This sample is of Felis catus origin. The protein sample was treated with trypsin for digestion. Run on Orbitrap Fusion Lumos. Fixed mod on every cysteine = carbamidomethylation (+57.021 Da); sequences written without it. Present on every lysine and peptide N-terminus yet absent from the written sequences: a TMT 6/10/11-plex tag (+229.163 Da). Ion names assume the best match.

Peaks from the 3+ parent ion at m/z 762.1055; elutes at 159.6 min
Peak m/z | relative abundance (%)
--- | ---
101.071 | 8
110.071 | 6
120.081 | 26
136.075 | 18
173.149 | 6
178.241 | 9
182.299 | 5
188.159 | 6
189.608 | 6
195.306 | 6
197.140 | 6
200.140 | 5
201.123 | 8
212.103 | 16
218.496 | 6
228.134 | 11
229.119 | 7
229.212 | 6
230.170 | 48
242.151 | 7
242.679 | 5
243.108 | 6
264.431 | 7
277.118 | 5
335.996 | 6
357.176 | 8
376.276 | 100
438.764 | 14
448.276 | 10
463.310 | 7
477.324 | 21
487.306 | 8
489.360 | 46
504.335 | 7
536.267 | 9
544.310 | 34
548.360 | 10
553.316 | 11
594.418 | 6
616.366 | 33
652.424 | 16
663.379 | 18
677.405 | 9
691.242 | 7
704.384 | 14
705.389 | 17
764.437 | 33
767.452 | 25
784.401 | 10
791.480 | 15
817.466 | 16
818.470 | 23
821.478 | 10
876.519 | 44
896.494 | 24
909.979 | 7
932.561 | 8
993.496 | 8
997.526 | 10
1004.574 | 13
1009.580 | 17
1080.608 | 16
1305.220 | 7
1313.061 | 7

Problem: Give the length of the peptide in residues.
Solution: It has 16 residues.

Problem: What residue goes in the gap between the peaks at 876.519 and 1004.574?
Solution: Difference 128.055, in line with glutamine (Q) (residue mass 128.059).

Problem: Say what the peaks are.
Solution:
imm. Q: 101.071
imm. F: 120.081
imm. Y: 136.075
internal TV: 201.123
tag ion: 230.170
internal LQ: 242.151
y1: 376.276
b2: 448.276
y2: 489.360
b4: 616.366
y3: 652.424
y4: 767.452
b6: 876.519
y5: 896.494
b7: 1004.574
y6: 1009.580
y7: 1080.608

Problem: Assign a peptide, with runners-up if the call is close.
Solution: AFPAFLQTVALEDYLK (99%)
Probably co-isolated: TMLELLNQLDGFEATK, 3+, precursor 761.09. Ions: y2 477.324, y3 548.360, y4 677.405, b4 704.384, b5 817.466